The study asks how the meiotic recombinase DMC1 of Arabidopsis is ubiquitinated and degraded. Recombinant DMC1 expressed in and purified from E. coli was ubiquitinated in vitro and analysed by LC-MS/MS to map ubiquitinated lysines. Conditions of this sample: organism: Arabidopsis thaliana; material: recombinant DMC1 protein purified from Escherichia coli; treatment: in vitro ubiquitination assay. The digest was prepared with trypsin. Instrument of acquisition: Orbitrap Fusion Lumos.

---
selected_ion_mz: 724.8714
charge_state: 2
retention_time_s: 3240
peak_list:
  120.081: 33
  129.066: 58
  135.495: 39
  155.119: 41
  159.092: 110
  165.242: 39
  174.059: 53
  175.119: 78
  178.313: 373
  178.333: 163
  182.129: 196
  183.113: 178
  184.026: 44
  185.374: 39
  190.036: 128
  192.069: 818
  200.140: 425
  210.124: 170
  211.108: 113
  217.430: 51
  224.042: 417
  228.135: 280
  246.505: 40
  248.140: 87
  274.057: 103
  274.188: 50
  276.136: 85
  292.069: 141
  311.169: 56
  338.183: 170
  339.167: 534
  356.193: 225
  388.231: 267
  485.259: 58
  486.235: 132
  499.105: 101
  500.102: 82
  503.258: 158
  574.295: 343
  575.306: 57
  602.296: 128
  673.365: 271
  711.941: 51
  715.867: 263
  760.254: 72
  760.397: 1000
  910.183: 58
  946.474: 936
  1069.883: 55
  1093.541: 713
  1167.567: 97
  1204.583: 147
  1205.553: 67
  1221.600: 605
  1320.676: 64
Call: QVQFWSVADNVR (0.99)
Chemical formula: C65H97N19O19 | Calculated mass: 1447.7208 Da | Precursor error: +5.1 ppm | Explained intensity: 67% | Bond coverage: 11 of 11 | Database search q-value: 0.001 | Precursor neutral mass: 1447.728 Da | Cleavage: one end was not made by the enzyme
Peak annotations: y7 at 760.397, b8 at 946.474, y9 at 1093.541, y10 at 1221.600, b3-NH3 at 339.167, a2 at 200.140, y5 at 574.295, b2 at 228.135, y6 at 673.365, y3 at 388.231, prec-H2O++ at 715.867, b3 at 356.193, b3-H2O at 338.183, b2-H2O at 210.124, b4 at 503.258, y10-NH3 at 1204.583, b4-NH3 at 486.235, y10-H2O++ at 602.296, b2-NH3 at 211.108, imm W at 159.092, int(QF-CO) at 248.140, int(QF) at 276.136, y1 at 175.119, y11 at 1320.676, y2 at 274.188, imm F at 120.081